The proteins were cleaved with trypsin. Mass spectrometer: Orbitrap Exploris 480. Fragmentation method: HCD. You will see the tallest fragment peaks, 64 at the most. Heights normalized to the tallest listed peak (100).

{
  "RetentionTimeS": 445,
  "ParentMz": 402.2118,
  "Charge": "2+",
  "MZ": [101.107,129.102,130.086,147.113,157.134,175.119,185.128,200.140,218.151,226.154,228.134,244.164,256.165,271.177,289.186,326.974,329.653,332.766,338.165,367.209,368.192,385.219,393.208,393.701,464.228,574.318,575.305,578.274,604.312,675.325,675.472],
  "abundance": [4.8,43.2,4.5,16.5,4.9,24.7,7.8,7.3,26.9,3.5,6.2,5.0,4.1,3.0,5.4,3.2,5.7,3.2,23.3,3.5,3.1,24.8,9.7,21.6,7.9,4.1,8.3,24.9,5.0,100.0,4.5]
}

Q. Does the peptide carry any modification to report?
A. No, nothing to report.

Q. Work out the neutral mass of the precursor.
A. It is 802.409 Da, since (m/z − 1.00728) × 2 gives that value.

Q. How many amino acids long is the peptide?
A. Residues: 7.

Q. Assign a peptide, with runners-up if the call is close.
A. KPNSAMR (fairly high, 90%)

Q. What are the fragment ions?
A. y6 = 675.325; y5 = 578.274; y1 = 175.119; y6++ = 338.165; precursor-NH3++ = 393.701; precursor-H2O++ = 393.208; y4 = 464.228; y6-NH3++ = 329.653; a1 = 101.107; b2 = 226.154

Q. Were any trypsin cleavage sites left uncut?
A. No missed cleavages.